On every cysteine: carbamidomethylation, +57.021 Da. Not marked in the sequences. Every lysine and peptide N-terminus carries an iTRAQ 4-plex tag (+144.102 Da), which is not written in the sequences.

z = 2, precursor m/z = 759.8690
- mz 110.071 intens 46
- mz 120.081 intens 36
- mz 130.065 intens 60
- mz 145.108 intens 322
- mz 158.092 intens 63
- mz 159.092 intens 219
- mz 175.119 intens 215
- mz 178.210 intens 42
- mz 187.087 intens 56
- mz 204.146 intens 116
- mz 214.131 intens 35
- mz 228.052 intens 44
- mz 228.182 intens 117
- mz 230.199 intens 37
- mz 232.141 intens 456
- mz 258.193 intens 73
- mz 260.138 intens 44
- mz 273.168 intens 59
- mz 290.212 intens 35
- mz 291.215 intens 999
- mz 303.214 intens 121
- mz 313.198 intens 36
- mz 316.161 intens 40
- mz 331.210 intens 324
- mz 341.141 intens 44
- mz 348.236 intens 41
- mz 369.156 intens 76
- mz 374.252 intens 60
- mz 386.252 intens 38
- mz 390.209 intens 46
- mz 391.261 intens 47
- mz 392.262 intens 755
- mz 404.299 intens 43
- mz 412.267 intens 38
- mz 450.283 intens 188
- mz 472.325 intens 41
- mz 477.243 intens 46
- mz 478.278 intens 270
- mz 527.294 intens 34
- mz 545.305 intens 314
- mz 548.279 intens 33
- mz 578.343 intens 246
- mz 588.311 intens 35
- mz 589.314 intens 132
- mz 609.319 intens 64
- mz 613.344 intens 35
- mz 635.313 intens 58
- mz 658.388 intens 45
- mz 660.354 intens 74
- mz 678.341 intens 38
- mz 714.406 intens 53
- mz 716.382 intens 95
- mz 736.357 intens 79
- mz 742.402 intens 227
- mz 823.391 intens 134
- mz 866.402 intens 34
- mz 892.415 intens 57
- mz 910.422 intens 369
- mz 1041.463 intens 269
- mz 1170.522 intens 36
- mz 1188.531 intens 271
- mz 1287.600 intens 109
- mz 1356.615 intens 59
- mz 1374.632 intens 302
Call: SVFMSSTSASGTGR
Confidence: firm, 99%
Other candidates: none
Modified residues: only the fixed ones; Chemical formula: C59[13C]3H103N18[15N]O23S; Calculated monoisotopic mass: 1517.7266 Da; Error: -2.1 ppm; Explained intensity: 45%; From protein: E3 UFM1-protein ligase 1 (Ufl1, Q8CCJ3); Position in protein: 519-532; Taxon: Mus musculus; Measured neutral mass: 1517.723 Da; Order not shown by the fragments: G11-T12
Identified fragments:
y1	175.119
y4	390.209
y5	477.243
y6	548.279
y7	635.313
y8	736.357
y9	823.391
y10	910.422
y11	1041.463
y12	1188.531
b1	232.141
b2	331.210
b3	478.278
b4	609.319
b12	1287.600
y1-NH3	158.092
y2-H2O	214.131
y3-NH3	316.161
y10-H2O	892.415
y12-H2O	1170.522
b2-H2O	313.198
b5-H2O	678.341
a1	204.146
a2	303.214
a3	450.283
imm(F)	120.081
whole tag	145.108

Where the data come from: The specimen is from Mus musculus. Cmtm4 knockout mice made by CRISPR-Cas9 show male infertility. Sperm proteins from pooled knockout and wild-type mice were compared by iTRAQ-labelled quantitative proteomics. The sample: material: sperm; itraq mix: Cmtm4 knockout and wild type. Proteins were cut into peptides with trypsin. For these measurements the instrument was Q Exactive.